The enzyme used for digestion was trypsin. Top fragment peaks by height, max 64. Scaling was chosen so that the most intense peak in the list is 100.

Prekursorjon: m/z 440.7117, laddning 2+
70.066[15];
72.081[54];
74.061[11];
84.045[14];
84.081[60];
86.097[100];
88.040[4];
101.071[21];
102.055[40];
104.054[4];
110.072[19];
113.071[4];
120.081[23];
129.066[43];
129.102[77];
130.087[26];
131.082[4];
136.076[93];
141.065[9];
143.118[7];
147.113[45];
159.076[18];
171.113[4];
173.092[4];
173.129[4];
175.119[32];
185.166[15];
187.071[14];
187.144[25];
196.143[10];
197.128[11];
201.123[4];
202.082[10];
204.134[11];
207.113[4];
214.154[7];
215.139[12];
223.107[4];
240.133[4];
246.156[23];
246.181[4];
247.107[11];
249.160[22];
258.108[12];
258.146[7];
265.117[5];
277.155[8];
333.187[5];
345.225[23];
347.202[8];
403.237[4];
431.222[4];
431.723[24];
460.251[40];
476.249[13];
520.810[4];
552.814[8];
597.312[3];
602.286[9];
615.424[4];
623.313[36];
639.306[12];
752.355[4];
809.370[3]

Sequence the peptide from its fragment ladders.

A neutral mass of 879.409 Da follows from the precursor at m/z 440.7117 with charge 2+.

Reading the y ions from the C-terminus, with water plus a proton (19.018) as the start:
y1 175.119: +156.101 = R
y2 246.156: +71.037 = A
y3 345.225: +99.069 = V
y4 460.251: +115.026 = D
y5 623.313: +163.062 = Y
y6 752.355: +129.042 = E
Delta mass, final y ion to intact peptide (MH+): 128.06 = a gap that could be Q, or A + G

b ladder as read from the N-terminus, with a proton (1.007) as the base:
b? 129.066: +128.059 = a gap that could be Q, or A + G
b? 258.108: +129.042 = E

Together the steps give {128.059}EYDVAR, with each open stretch written as its mass.

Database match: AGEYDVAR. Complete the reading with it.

AG accounts for the 128.059 gap (calc. 128.059).
Its calculated mass is 879.409 Da, and the precursor gives 879.409.

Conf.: confident, 99%
Peak assignments: 72.081 is Imm-V, 84.045 is Imm-E-H2O, 88.040 is Imm-D, 101.071 is a2, 102.055 is Imm-E, 129.066 is b2, 136.076 is Imm-Y, 175.119 is y1, 246.156 is y2, 258.108 is b3, 345.225 is y3, 460.251 is y4, 623.313 is y5, 752.355 is y6